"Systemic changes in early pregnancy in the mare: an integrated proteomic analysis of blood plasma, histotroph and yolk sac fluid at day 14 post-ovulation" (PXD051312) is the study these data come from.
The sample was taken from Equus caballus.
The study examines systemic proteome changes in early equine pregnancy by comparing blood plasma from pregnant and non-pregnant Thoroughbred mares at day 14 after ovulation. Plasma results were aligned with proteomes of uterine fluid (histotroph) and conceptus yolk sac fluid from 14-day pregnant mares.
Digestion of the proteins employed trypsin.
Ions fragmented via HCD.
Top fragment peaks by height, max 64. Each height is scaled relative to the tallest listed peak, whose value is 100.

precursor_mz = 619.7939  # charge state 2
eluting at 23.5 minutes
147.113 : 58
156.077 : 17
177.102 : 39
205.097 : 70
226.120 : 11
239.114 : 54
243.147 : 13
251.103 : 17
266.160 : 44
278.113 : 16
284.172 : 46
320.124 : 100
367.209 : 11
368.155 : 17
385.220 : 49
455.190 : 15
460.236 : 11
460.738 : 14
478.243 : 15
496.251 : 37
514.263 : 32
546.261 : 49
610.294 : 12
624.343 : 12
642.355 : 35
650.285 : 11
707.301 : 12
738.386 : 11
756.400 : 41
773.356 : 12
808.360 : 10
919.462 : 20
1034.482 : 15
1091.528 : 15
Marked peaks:
147.113	y1
284.172	y2
385.220	y3
514.263	y4
642.355	y5
756.400	y6
919.462	y7
460.236	y7(2+)
1034.482	y8
546.261	y9(2+)
205.097	b2
320.124	b3
266.160	y2-H2O
367.209	y3-H2O
496.251	y4-H2O
624.343	y5-H2O
738.386	y6-H2O
177.102	a2
239.114	internal TH
243.147	internal NK
278.113	internal YN
368.155	internal ETH
Proposed sequence: FGDYNKETHK [0.99]
Mods: none | Theoretical neutral mass: 1237.5728 Da | Mass error: +0.4 ppm | Intensity explained: 83% | Backbone bonds with an ion: 9 of 9 | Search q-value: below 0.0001 | Measured neutral mass: 1237.573 Da | Stretches of unproven order: none